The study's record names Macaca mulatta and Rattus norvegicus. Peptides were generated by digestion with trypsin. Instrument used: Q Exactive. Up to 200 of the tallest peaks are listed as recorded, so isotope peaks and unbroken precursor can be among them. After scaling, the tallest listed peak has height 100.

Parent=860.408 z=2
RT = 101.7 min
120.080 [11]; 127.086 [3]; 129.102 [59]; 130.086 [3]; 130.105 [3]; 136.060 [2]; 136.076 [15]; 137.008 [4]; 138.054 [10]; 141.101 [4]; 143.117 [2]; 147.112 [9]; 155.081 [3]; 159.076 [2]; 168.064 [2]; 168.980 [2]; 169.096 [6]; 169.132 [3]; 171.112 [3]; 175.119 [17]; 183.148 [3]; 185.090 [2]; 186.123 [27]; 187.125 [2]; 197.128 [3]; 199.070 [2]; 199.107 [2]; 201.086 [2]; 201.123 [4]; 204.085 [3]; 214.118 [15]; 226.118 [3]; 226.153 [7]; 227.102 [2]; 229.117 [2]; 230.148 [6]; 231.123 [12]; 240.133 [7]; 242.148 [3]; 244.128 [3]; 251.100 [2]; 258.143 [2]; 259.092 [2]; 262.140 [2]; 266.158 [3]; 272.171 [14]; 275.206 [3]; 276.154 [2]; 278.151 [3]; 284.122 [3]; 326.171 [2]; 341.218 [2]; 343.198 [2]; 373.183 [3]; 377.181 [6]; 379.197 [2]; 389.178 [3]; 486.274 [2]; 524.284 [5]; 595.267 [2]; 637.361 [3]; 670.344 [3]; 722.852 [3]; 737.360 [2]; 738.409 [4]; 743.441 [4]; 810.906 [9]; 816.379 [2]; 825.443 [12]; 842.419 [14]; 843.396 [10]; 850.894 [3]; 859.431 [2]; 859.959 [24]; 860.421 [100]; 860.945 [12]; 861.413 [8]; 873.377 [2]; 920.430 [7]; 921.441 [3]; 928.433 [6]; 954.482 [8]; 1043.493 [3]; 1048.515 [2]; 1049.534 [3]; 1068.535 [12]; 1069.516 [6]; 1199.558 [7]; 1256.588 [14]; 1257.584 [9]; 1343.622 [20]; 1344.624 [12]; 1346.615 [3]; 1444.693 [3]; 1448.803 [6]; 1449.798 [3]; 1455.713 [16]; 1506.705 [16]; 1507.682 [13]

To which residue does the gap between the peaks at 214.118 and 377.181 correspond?
Gap 163.063: tyrosine (Y), residue mass 163.063.

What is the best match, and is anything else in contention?
#1 NVYSGMNESTLSYVR (very high, 99%)

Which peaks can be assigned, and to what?
y1: 175.119
y4: 524.284
y5: 637.361
y6: 738.409
y7: 825.443
y8: 954.482
y9: 1068.535
y10: 1199.558
y11: 1256.588
y12: 1343.622
y13: 1506.705
b2: 214.118
b3: 377.181
a2: 186.123
Imm-Y: 136.076
a2 isotope: 187.125
y11 isotope: 1257.584
y12 isotope: 1344.624

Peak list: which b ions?
b2 and b3.

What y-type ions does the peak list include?
y1, y4, y5, y6, y7, y8, y9, y10, y11, y12 and y13.

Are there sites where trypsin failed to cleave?
No.

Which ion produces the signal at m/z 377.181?
The ion b3 accounts for m/z 377.181: the first 3 residues (NVY), charge 1+.